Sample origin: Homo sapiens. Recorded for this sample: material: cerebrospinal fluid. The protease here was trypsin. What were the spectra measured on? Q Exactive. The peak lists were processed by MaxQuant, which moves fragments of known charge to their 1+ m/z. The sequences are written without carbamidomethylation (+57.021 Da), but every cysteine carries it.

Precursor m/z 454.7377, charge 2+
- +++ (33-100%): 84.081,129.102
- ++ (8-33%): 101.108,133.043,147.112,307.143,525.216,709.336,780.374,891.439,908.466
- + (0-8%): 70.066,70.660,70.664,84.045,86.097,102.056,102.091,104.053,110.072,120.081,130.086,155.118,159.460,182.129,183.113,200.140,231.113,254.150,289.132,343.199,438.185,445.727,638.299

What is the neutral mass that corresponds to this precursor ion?
907.461 Da, obtained as 2 × (m/z − 1.00728).

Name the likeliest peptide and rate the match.
KAALSMCK
ID confidence: firm, 99%

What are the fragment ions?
{"imm K-NH3": 84.081, "imm L/I": 86.097, "a1": 101.108, "imm M": 104.053, "y1-H2O": 129.102, "y1-NH3": 130.086, "imm C(cam)": 133.043, "y1": 147.112, "b2-H2O": 182.129, "b2-NH3": 183.113, "b2": 200.140, "b3-NH3": 254.150, "y2-H2O": 289.132, "y2": 307.143, "internal AALS": 343.199, "y3": 438.185, "y4": 525.216, "y5": 638.299, "y6": 709.336, "y7": 780.374, "p": 908.466}

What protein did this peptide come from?
Prostaglandin-H2 D-isomerase (PTGDS, P41222), residues 59 to 66.

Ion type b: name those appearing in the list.
b2.